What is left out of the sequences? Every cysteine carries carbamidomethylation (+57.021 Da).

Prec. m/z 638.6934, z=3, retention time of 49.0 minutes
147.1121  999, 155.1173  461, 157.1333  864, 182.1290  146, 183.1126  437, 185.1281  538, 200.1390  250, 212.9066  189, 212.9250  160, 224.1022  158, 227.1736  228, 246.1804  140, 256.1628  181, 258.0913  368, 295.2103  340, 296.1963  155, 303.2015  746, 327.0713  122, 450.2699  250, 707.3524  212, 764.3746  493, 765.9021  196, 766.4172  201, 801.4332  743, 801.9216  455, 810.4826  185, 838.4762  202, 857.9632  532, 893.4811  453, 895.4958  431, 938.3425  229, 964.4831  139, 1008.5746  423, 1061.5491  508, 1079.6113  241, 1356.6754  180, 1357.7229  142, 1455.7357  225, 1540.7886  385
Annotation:
147.1121: y1
157.1333: int. AI-CO
182.1290: b2-H2O
183.1126: b2-NH3
185.1281: int. AI
200.1390: b2
246.1804: y2
256.1628: int. AIA
258.0913: int. PC
295.2103: b3-H2O
296.1963: b3-NH3
303.2015: y3
450.2699: y4
707.3524: y6
764.3746: y7
765.9021: y14++
801.4332: y15++
857.9632: y16++
893.4811: y17++
964.4831: y9
1061.5491: y10
Top hit: KAIAALREPSLGPCFGVK
Chance of being right: 99%
Lower-ranked matches: none
Error: +1.4 ppm | Cleavages seen: 12 of 17 | Order taken from the database: A5-E8, S10-L11, P13-C14

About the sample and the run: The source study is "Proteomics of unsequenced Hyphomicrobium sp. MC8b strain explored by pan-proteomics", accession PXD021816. Taxonomy: Hyphomicrobium sp. MC8b. The sample: strain: MC8b; material: cells; medium: mineral minimal medium; time: exponential phase; genome: PRJEB40967. Proteins were proteolysed with trypsin. Measurements were performed with Q Exactive HF as the instrument.